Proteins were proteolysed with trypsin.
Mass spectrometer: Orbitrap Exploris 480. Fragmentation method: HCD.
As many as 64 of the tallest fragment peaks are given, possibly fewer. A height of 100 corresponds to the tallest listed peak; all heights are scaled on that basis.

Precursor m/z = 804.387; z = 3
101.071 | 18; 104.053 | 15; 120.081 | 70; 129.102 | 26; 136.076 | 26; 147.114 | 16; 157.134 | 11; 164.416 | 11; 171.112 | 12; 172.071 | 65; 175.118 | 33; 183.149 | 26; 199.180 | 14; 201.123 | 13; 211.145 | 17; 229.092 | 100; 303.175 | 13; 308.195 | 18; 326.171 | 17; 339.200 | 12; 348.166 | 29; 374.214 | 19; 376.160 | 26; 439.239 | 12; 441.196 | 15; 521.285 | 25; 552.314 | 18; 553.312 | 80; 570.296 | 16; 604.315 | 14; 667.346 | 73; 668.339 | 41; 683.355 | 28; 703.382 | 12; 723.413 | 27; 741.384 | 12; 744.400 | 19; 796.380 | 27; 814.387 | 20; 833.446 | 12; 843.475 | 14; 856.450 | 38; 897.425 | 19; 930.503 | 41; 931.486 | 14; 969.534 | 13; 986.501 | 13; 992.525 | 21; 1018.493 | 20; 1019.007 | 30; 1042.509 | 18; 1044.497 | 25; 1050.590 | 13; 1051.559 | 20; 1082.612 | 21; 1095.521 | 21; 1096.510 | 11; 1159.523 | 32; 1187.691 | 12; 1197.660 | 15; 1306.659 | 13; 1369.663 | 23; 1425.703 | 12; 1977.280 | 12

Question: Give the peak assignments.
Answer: y1 (175.12); y2 (303.18); y3 (374.21); y4 (521.29); y6 (796.38); y7 (897.43); y8 (1044.50); y9 (1159.52); y11 (1369.66); y17^2 (1018.49); b2 (172.07); b3 (229.09); b4 (376.16); b7 (683.36); b8 (814.39); b10 (1042.51); y5-CH4SO (604.32); y9-CH4SO (1095.52); y17-CH4SO^2 (986.50); a4 (348.17); PPL internal (308.20); IDP internal (326.17); PPLM internal (439.24); DPID internal (441.20); PLMID internal (570.30); PPLMID internal (667.35); imm(Q) (101.07); imm(M) (104.05); imm(F) (120.08)

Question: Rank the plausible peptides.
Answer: NGGFPPLMIDPIDFTQM[+15.9949]FAQR 0.99